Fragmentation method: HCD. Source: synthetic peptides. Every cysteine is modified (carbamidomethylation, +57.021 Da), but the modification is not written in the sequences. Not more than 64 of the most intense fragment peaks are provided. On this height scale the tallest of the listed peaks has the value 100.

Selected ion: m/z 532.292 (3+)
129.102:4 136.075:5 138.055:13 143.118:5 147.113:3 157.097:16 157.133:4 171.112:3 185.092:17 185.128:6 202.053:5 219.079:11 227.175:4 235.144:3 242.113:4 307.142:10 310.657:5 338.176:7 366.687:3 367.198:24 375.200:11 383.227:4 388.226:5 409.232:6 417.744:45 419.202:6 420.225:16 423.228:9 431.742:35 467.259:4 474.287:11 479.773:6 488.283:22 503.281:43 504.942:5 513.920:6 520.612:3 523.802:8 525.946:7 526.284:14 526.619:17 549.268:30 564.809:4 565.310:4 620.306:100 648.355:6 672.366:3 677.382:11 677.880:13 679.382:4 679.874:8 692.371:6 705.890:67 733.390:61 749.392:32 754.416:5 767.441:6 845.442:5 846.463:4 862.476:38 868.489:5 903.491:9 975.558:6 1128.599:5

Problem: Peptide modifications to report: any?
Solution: No.

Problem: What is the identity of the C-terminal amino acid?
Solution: K = lysine.

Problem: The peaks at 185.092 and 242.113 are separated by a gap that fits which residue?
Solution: gap=57.021; residue=glycine (G); residue mass=57.021

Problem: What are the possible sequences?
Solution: SPGPKPEGLLAQLCK
How sure: high, 99%

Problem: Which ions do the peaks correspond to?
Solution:
129.102	y(1)-18
147.113	y(1)
157.097	a(2)
185.092	b(2)
242.113	b(3)
307.142	y(2)
338.176	b(7)-18^2
366.687	b(8)-18^2
420.225	y(3)
423.228	b(9)-18^2
467.259	b(5)
479.773	b(10)-18^2
503.281	y(14)^3
526.284	parent-18^3
526.619	parent-17^3
564.809	y(10)^2
565.310	y(10)^2 isotope
677.382	y(12)^2
677.880	y(12)^2 isotope
705.890	y(13)^2
754.416	y(14)^2
845.442	b(9)-18
1128.599	y(10)